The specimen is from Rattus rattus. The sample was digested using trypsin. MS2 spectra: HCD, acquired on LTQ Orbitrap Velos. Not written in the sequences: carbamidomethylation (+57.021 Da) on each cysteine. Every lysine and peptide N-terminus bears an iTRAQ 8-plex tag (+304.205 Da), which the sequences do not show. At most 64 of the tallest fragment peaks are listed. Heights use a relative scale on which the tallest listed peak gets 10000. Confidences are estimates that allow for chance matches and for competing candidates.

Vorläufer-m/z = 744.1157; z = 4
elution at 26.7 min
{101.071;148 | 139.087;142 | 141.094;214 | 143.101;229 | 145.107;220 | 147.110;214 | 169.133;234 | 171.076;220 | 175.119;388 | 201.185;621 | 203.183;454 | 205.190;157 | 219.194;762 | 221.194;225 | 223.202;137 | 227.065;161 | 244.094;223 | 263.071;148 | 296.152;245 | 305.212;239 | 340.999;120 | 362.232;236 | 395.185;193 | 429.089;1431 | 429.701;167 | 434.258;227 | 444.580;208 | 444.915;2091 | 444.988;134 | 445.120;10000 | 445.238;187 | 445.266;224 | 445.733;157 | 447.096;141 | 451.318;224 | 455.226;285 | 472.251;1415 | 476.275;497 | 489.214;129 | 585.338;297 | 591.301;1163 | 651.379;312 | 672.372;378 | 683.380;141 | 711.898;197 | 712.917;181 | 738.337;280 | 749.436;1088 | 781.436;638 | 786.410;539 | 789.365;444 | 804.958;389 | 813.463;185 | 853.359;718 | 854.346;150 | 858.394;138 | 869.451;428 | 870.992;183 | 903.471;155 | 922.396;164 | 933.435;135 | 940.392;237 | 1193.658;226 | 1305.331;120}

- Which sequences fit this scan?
  GNDM[Oxidation]DSTQDQPVKM[Oxidation]NSLPAER
Match confidence: 99%

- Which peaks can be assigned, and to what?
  {"472.251": "y4", "591.301": "b3", "749.436": "y11-CH4SO++", "853.359": "b5", "781.436": "y11++", "786.410": "y7", "476.275": "b2", "789.365": "b5-CH4SO", "869.451": "y8-CH4SO", "175.119": "y1", "672.372": "y6", "651.379": "y9-CH4SO++", "585.338": "y5", "455.226": "y4-NH3", "738.337": "b4", "305.212": "cleaved tag", "940.392": "b6", "362.232": "b1", "922.396": "b6-H2O", "101.071": "immonium Q", "683.380": "y9++", "933.435": "y8"}

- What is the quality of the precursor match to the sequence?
  Expected m/z 744.1180; deviation -3.1 ppm.